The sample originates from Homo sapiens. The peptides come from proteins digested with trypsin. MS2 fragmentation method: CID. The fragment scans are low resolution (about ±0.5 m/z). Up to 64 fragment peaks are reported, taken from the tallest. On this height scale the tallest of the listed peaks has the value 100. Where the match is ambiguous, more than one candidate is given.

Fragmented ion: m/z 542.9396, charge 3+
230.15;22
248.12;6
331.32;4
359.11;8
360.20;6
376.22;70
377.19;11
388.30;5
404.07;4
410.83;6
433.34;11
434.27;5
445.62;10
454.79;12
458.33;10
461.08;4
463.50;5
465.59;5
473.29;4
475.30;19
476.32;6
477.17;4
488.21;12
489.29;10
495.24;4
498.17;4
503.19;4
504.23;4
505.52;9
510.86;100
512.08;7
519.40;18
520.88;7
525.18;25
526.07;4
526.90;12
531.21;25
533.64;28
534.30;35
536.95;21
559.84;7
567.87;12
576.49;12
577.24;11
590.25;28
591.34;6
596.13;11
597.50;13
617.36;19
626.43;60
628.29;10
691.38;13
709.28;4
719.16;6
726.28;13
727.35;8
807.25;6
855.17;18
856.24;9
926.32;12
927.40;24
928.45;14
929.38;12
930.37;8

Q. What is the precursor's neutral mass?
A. First m/z − 1.00728, then × 3: 1625.797 Da.

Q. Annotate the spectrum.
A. y1 +K[+229.1629] at 376.22; y2 +V at 475.30; y3 +D at 590.25; y5++ +TE at 410.83; b5 at 807.25; b6++ +T at 454.79; b9++ +EDV at 626.43; y1-NH3 at 359.11; y2-NH3 at 458.33; b6-H2O++ at 445.62; b8-H2O++ at 567.87; b9-H2O++ at 617.36; b7++ or b3 at 519.40; precursor-H2O+++ at 536.95; y1 M+1 at 377.19; y2 M+1 at 476.32; y3 M+1 at 591.34

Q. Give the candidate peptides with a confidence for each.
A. [+229.1629]-DSSC[+57.0215]QTEDVK[+229.1629]
Probability correct: 99%

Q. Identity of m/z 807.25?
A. m/z 807.25, ion b5, the first 5 residues (DSSCQ), charge 1+.

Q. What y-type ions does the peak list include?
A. y1, y2, y3 and y5.

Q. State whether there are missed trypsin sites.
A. Count: 0.